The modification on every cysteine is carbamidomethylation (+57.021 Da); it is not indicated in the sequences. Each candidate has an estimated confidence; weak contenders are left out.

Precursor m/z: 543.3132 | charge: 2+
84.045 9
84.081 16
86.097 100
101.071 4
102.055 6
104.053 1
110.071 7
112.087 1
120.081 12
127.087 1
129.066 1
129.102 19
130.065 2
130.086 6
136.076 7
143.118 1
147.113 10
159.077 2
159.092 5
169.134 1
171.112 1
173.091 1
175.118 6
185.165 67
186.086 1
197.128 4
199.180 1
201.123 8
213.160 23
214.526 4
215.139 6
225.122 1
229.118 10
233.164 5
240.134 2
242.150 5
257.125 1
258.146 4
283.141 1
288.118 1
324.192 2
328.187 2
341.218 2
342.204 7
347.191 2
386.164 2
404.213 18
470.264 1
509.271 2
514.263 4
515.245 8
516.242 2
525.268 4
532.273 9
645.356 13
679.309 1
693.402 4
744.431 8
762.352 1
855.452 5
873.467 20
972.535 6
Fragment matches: 147.113 -> y_1 | 347.191 -> y_3 | 404.213 -> y_4 | 532.273 -> y_5 | 645.356 -> y_6 | 744.431 -> y_7 | 873.467 -> y_8 | 972.535 -> y_9 | 213.160 -> b_2 | 342.204 -> b_3 | 129.102 -> y_1-H2O | 130.086 -> y_1-NH3 | 258.146 -> y_2-H2O | 514.263 -> y_5-H2O | 515.245 -> y_5-NH3 | 855.452 -> y_8-H2O | 324.192 -> b_3-H2O | 185.165 -> a_2 | 129.066 -> int(GA) | 186.086 -> int(QG) | 201.123 -> int(VE-CO) | 229.118 -> int(VE) | 242.150 -> int(LQ) | 257.125 -> int(QGA) | 328.187 -> int(VEV) | 341.218 -> int(VLQ) | 386.164 -> int(QGAE) | 470.264 -> int(EVLQ) | 84.045 -> immonium E-H2O | 84.081 -> immonium K-NH3 | 86.097 -> immonium L/I | 101.071 -> immonium Q | 102.055 -> immonium E
Candidate: IVEVLQGAEK [high]
Mods: none | Molecular formula: C48H84N12O16 | Precursor error: -0.9 ppm | Backbone bonds with an ion: 8 of 9 | Protein match: DJ-1/PfpI domain-containing protein (DPMN_123634, A0A9D4GQQ4) | Species: Dreissena polymorpha | Measured neutral mass: 1084.612 Da | Order not fixed by the main ion series: A8-E9

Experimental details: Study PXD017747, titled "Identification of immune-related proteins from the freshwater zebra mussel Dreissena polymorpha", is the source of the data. The material is from Dreissena polymorpha. The study looks for immune proteins of the zebra mussel Dreissena polymorpha by exposing pooled hemolymph ex vivo for 4 h to the protozoan Cryptosporidium parvum or to RNA poly I:C (a virus mimic), against unexposed controls. Hemocytes and plasma were analysed separately by label-free shotgun proteomics, with five replicates per condition and compartment. Cleaved with trypsin. MS used: Q Exactive HF.